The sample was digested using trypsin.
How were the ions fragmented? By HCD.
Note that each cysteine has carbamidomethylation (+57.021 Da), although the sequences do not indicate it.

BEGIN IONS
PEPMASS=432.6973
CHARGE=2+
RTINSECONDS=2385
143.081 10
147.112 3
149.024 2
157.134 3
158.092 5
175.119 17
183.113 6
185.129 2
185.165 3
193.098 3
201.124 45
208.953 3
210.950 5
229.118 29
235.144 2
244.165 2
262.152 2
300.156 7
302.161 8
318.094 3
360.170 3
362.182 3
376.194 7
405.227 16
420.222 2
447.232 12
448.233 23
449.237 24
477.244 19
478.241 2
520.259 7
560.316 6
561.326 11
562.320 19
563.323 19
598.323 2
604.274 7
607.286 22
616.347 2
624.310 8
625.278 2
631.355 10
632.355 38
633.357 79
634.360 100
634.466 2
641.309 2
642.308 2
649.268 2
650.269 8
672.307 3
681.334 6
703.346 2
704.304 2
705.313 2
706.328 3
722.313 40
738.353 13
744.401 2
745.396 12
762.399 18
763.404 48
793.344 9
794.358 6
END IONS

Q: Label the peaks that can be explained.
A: y1 +R (175.119); y3 +MV (405.227); y4 +D (520.259); y5 +S (607.286); y6 +D (722.313); y7 +A (793.344); b2 +AA (143.081); y1-NH3 (158.092); y6-H2O (704.304)

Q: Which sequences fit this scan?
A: AADSDMVR (confidence 0.99)